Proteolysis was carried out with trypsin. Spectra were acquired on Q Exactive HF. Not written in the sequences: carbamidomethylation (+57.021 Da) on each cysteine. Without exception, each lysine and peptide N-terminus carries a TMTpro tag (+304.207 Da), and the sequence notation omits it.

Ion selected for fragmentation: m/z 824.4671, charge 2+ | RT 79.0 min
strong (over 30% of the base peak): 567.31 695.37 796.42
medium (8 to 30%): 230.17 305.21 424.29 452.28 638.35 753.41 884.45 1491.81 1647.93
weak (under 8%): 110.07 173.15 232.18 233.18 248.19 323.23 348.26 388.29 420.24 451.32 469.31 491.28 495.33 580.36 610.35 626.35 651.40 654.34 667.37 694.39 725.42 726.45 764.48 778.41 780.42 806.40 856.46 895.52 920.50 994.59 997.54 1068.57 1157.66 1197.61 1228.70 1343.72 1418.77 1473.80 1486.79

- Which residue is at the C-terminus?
  Lysine (K).

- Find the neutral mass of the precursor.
  Multiplying (m/z − 1.00728) by 2 gives a neutral mass of 1646.920 Da.

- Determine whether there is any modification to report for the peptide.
  None.

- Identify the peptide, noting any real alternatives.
  DAYVMIAEK
Match confidence: very strong, 99%

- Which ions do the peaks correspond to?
  intact tag 305.21, b1 420.24, y1 451.32, b2 491.28, y2 580.36, a3 626.35, y3 651.40, b3 654.34, a4 725.42, b4 753.41, y4 764.48, a5 856.46, b5 884.45, y5 895.52, y6 994.59, b6 997.54, b7 1068.57, y7 1157.66, b8 1197.61, y8 1228.70, precursor 1647.93

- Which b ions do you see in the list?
  b1, b2, b3, b4, b5, b6, b7 and b8.

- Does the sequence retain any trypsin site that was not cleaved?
  None present.

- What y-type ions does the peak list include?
  y1, y2, y3, y4, y5, y6, y7 and y8.

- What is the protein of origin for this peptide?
  Phosphatidylinositol 3,4,5-trisphosphate-dependent Rac exchanger 1 protein (Prex1, A0A8I6GLR6), residues 399 to 407; number of other genes with the same peptide: 1.